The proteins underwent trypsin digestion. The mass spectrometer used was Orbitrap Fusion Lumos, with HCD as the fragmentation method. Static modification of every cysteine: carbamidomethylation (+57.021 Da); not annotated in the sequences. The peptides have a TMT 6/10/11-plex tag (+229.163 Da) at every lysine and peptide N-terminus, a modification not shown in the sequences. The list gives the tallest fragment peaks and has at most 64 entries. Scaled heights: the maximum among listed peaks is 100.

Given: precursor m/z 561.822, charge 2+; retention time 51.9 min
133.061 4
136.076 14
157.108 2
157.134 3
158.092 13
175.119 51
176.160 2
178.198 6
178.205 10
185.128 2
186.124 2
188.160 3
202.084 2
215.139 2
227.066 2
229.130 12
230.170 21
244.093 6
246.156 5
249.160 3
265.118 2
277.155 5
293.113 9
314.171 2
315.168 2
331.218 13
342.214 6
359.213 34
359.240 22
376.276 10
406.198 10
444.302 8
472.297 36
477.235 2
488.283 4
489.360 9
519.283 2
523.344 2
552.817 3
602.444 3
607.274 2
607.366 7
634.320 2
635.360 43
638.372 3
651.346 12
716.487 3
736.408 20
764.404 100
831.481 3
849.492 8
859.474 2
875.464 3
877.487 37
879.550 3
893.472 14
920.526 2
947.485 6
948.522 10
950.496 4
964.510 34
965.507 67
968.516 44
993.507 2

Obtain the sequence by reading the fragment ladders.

Neutral mass 1121.629 Da (precursor m/z 561.822, 2+).

The y-ion series, read from the C-terminus, with a start of 19.018 (water plus a proton):
y1 175.119: +156.101 = R
y2 246.156: +71.037 = A
y3 359.240: +113.084 = L/I
y4 488.283: +129.043 = E
y5 651.346: +163.063 = Y
Remaining mass between the last y ion and MH+: 471.29 = a gap that fits E + L/I, after taking off the terminal +229.16 (order open)

b-ion ladder, read starting at the N-terminus, from a single proton (1.007):
b1 359.213: +358.206 = E with the terminal +229.16
b2 472.297: +113.084 = L/I
b3 635.360: +163.063 = Y
b4 764.404: +129.044 = E
b5 877.487: +113.083 = L/I
b6 948.522: +71.035 = A
Beyond the last b ion, up to the whole peptide (MH+, less water): 156.10 = R

The matched peptide reads EIYELAR and has a calculated mass of 1121.628 Da. The ladders do not distinguish L from I.

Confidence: 99%
Fragment annotation: 136.076 is Y immonium, 157.108 is y1-18, 157.134 is int LA-28, 158.092 is y1-17, 175.119 is y1, 185.128 is int LA, 229.130 is y2-17, 230.170 is cleaved tag, 246.156 is y2, 249.160 is int IY-28, 265.118 is int YE-28, 277.155 is int IY, 293.113 is int YE, 314.171 is int ELA, 331.218 is a1, 342.214 is y3-17, 359.213 is b1, 359.240 is y3, 406.198 is int IYE, 444.302 is a2, 472.297 is b2, 477.235 is int YELA, 488.283 is y4, 519.283 is int IYEL, 552.817 is precursor-18^2, 607.366 is a3, 634.320 is y5-17, 635.360 is b3, 651.346 is y5, 736.408 is a4, 764.404 is b4, 849.492 is a5, 859.474 is b5-18, 877.487 is b5, 920.526 is a6, 948.522 is b6